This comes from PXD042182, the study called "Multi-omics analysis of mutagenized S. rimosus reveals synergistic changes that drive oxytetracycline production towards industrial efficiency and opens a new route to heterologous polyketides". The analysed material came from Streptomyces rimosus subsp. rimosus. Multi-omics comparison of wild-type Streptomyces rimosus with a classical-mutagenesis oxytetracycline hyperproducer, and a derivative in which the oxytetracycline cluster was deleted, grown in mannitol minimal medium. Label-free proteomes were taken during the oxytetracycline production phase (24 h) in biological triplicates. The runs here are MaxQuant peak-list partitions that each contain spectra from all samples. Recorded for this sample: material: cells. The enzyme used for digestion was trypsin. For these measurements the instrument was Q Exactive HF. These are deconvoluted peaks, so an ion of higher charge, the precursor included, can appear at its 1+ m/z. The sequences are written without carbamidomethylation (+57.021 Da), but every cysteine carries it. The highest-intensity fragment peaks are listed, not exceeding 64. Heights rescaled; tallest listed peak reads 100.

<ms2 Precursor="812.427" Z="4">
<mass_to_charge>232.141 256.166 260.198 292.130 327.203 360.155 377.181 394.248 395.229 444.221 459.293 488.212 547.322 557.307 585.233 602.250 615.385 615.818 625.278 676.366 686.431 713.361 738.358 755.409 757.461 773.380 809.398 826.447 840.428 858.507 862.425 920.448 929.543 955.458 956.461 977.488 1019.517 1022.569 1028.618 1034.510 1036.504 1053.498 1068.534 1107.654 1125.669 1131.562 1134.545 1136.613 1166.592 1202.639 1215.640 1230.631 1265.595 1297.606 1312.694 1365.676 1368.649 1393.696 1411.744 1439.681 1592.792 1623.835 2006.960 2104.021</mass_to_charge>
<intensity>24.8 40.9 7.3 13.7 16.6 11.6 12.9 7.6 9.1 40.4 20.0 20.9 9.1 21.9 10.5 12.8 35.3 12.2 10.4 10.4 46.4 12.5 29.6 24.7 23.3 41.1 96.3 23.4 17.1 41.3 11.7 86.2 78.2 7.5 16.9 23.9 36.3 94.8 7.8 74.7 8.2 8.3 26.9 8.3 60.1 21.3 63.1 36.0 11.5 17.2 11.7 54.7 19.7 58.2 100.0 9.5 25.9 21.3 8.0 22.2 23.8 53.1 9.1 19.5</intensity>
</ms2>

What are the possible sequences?
  ADVMAHLAPAGPVYQAGTLSGNPVATAAGVAQLK [0.99]

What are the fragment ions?
260.20: y2 | 459.29: y4 | 615.39: y6 | 757.46: y8 | 858.51: y9 | 929.54: y10 | 1028.62: y11 | 1125.67: y12 | 625.28: b6 | 738.36: b7 | 809.40: b8 | 977.49: b10 | 1034.51: b11 | 1131.56: b12 | 1230.63: b13 | 615.82: b13++ | 1393.70: b14 | 1592.79: b16 | 1107.65: y12-H2O | 2104.02: b22-H2O | 1202.64: a13 | 292.13: int(YQ)

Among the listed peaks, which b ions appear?
b6, b7, b8, b10, b11, b12, b13, b14 and b16.